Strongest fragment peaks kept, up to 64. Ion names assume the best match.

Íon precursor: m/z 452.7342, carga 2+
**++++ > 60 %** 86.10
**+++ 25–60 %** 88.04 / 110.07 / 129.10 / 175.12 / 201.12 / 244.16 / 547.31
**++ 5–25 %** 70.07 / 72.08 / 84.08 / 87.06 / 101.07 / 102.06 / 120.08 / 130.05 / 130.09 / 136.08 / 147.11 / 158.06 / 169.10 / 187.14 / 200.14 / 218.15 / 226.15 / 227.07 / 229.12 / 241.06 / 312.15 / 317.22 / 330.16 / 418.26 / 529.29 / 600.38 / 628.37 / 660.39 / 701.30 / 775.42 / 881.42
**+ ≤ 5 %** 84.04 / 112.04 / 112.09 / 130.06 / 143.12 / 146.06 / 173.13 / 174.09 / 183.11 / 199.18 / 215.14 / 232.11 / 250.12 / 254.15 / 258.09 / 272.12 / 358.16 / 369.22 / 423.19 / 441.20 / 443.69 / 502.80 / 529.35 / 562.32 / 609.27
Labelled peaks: 86.10 [imm. L/I], 547.31 [y5], 201.12 [y2-NH3], 88.04 [imm. D], 129.10 [y1-H2O], 147.11 [y1], 218.15 [y2], 102.06 [a1], 84.08 [imm. K-NH3], 72.08 [imm. V], 227.07 [b2-H2O], 418.26 [y4], 130.05 [b1], 660.39 [y6], 130.09 [y1-NH3], 775.42 [y7], 317.22 [y3], 229.12 [int(DL)], 200.14 [y2-H2O], 529.29 [y5-H2O], 330.16 [a3], 84.04 [imm. E-H2O], 358.16 [b3]
Hits:
- (ac)-SDLETVAK (confidence 0.99)
Modifications: acetylation on the N-terminus; Elemental formula: C38H65N9O16; Theoretical neutral mass: 903.4549 Da; Bonds covered: 7 of 7; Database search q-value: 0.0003; Neutral mass: 903.454 Da; Order not shown by the fragments: none

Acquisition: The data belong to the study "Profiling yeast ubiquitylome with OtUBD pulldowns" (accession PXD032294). Sample organism: Saccharomyces cerevisiae. Recorded for this sample: material: whole cell lysate, affinity pulldown eluate; medium: YPD; time: mid-exponential phase. Proteins were cut into peptides with trypsin. Data were collected on Q Exactive.